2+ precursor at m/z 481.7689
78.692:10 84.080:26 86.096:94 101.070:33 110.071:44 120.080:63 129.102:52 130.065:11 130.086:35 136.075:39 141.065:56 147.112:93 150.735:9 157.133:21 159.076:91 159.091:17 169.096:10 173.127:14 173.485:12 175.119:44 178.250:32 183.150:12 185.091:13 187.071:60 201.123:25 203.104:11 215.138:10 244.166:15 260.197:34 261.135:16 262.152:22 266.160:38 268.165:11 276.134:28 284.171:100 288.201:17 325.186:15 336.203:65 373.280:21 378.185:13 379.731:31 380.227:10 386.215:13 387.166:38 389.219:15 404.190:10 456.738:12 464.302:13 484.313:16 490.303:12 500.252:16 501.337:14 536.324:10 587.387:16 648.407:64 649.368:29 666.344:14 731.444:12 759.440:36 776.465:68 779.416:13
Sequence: GEQFQLIK (99%)
PTMs: none; Chemical formula: C44H71N11O13; Monoisotopic mass: 961.5233 Da; Explained intensity: 47%; Bonds covered: 6 of 7; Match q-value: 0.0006; Order not fixed by the main ion series: G1-E2
Ion assignments: imm. L/I = 86.096 | y1 = 147.112 | a2 = 159.076 | y6 = 776.465 | y5 = 648.407 | imm. F = 120.080 | b2 = 187.071 | y1-H2O = 129.102 | y6-NH3 = 759.440 | y1-NH3 = 130.086 | y2 = 260.197 | imm. Q = 101.070 | imm. K-NH3 = 84.080 | y3 = 373.280 | y4-NH3 = 484.313 | int. FQL = 389.219 | y4 = 501.337 | y6-NH3^2 = 380.227 | int. QFQ = 404.190

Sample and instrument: Sample conditions: organism: Saccharomyces cerevisiae. Protease for the digest: trypsin. Fragmented by HCD.